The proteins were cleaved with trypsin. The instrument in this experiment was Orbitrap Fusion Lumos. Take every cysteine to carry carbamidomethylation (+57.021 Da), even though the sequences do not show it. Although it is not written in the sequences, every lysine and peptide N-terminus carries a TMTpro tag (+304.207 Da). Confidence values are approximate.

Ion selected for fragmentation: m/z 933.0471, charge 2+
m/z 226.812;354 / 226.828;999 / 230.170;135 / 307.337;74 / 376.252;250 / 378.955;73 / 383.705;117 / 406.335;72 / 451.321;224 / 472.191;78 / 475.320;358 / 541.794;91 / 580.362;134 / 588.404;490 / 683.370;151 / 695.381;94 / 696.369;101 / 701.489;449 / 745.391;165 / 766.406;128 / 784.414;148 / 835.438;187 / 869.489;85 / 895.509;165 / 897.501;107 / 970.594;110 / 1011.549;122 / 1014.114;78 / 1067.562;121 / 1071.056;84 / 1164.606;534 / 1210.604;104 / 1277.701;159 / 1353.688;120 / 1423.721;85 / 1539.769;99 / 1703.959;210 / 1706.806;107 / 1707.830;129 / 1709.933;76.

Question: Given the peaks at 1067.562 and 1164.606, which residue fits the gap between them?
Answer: A residue mass of 97.053, that of proline (P), matches the observed gap of 97.044.

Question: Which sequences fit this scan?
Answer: AVLLPGDLSDEK (prob. 99%)

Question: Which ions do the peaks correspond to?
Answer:
y1	451.321
y2	580.362
y3	695.381
y5	895.509
y7	1067.562
y8	1164.606
y9	1277.701
b1	376.252
b2	475.320
b3	588.404
b4	701.489
b7	970.594

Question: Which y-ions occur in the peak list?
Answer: y1, y2, y3, y5, y7, y8 and y9.

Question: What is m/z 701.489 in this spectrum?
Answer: Peak at m/z 701.489, assigned b4: the first 4 residues (AVLL), charge 1+.

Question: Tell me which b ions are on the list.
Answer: b1, b2, b3, b4 and b7.